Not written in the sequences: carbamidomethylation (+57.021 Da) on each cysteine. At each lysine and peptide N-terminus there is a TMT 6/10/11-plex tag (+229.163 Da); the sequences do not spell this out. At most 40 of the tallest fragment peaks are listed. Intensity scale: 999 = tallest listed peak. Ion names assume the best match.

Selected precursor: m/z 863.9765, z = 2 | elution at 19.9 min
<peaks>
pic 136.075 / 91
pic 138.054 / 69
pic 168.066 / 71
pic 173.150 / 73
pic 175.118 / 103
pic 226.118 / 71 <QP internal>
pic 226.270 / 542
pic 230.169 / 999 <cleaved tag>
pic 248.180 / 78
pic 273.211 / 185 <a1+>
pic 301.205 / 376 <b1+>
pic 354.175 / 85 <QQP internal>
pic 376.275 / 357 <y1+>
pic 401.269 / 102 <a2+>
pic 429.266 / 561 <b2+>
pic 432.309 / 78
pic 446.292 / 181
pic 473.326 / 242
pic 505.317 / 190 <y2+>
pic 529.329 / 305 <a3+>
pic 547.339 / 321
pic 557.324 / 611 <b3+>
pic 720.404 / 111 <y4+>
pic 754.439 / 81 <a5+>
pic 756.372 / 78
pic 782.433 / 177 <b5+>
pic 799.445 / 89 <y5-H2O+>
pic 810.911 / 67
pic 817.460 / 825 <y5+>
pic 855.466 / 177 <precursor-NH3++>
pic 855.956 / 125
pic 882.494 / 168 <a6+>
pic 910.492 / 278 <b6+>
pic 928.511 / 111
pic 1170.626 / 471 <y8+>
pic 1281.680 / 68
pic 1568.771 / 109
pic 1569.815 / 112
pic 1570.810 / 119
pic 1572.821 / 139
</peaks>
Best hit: AQQPQQPSQEK
Match probability: 99%
Molecular formula: C68[13C]8H125N19[15N]2O24; Precursor mass error: -1.8 ppm; Bonds covered: 8 of 10; Protein: Conserved oligomeric Golgi complex subunit 1 (COG1, Q8WTW3); Organism: Homo sapiens; Observed mass: 1725.938 Da

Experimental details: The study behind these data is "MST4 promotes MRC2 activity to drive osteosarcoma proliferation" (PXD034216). This sample is of Homo sapiens origin. Sample details: strain: SaOS-2; material: osteosarcoma cells; tmt mix: MST4 overexpression and empty vector control, three replicates each. The peptides result from digestion with trypsin. Spectra from Orbitrap Fusion, fragmentation method HCD.